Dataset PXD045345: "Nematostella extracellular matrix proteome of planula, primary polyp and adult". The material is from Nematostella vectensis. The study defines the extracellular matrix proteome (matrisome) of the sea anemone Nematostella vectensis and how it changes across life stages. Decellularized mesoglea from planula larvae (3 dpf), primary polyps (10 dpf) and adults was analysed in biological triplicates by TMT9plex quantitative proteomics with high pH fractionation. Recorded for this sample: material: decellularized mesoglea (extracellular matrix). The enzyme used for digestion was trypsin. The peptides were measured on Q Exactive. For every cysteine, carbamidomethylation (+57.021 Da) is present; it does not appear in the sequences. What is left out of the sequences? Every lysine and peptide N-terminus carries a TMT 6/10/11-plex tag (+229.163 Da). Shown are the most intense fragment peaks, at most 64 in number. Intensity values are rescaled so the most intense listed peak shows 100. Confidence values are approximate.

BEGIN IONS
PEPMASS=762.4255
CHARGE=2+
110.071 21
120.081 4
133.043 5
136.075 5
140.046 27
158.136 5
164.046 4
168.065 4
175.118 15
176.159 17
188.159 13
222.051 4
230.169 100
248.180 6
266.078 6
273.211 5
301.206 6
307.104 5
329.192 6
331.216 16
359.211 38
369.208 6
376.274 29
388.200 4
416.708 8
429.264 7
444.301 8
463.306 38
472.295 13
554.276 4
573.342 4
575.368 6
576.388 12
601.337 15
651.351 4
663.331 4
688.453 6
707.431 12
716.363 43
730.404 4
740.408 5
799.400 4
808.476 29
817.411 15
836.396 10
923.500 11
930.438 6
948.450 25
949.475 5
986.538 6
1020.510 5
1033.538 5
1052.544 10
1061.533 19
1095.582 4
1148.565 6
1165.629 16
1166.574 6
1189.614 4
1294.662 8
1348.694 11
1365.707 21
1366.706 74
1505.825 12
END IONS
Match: ELEDTMISK (99%)
PTMs: only the fixed ones
Elemental formula: C60[13C]8H116N12[15N]2O22S
Precursor mass error: +3.0 ppm
Explained intensity: 55%
Source protein: Uncharacterized protein (NEMVEDRAFT_v1g183394, A7RYD4)
Location: 125-133
Organism: Nematostella vectensis
Observed mass: 1522.836 Da
Ion assignments: whole tag 230.169; a1 331.216; b1 359.211; y1 376.274; a2 444.301; y2 463.306; b2 472.295; a3 573.342; y3 576.388; b3 601.337; y4 707.431; b4 716.363; b5-H2O 799.400; y5 808.476; b5 817.411; y6 923.500; b6-H2O 930.438; b6 948.450; a7 1033.538; y7 1052.544; b7 1061.533; b8 1148.565; y8 1165.629